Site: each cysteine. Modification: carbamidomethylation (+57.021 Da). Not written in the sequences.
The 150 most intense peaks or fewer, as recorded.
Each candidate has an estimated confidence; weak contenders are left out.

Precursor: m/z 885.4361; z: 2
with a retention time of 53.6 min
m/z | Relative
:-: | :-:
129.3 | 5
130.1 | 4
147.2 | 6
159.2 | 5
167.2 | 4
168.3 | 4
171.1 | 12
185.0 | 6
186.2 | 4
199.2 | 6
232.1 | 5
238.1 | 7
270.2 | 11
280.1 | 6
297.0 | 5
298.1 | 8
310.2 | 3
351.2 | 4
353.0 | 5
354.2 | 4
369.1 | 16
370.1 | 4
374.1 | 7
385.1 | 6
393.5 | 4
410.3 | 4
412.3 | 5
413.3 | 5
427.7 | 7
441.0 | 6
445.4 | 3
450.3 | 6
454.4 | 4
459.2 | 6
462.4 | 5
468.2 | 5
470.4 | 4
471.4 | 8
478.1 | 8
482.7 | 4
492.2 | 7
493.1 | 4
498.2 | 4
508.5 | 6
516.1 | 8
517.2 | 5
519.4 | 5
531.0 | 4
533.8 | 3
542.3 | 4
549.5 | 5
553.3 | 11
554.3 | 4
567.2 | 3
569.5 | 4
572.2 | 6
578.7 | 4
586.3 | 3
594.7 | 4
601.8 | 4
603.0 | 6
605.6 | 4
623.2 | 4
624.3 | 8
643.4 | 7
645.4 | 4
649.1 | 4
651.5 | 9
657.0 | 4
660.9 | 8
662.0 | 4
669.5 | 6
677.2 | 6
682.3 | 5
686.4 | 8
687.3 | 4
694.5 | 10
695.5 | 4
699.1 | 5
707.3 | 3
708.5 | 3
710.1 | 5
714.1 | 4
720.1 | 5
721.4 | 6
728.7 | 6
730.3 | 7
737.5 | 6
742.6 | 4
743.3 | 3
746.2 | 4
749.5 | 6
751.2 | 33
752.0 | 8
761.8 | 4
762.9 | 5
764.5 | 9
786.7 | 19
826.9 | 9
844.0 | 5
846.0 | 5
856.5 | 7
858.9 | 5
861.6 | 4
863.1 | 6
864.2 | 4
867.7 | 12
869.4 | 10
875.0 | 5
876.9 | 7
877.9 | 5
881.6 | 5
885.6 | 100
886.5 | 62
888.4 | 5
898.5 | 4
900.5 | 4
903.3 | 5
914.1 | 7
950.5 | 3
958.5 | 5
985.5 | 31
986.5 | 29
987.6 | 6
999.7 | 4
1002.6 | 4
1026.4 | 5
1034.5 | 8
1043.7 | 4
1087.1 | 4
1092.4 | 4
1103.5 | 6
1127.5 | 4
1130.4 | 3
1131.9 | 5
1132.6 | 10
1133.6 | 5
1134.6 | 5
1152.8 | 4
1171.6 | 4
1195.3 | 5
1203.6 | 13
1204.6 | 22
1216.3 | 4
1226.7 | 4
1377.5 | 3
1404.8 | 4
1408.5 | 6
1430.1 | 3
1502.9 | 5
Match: VVAPSIAFPENHDMSR
How sure: 99%
Modified residues: none
Elemental formula: C77H120N22O24S
Monoisotopic mass: 1768.8567 Da
Cleavages seen: 8 of 15
Precursor neutral mass: 1768.858 Da
Order not shown by the fragments: P4-S5, E10-N11, H12-R16
What each peak is: 645.4 [y5], 888.4 [y7], 985.5 [y8], 1132.6 [y9], 1203.6 [y10], 751.2 [y13^2+], 786.7 [y14^2+], 199.2 [b2], 270.2 [b3], 454.4 [b5], 171.1 [a2], 1133.6 [y9 M+1]

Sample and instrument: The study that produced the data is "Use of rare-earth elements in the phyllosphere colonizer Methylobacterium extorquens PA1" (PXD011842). Biological source: Methylorubrum extorquens PA1. The protease here was trypsin. The instrument in this experiment was Orbitrap Fusion; ions were fragmented by HCD. MS2 resolution: low (0.5 m/z tolerance).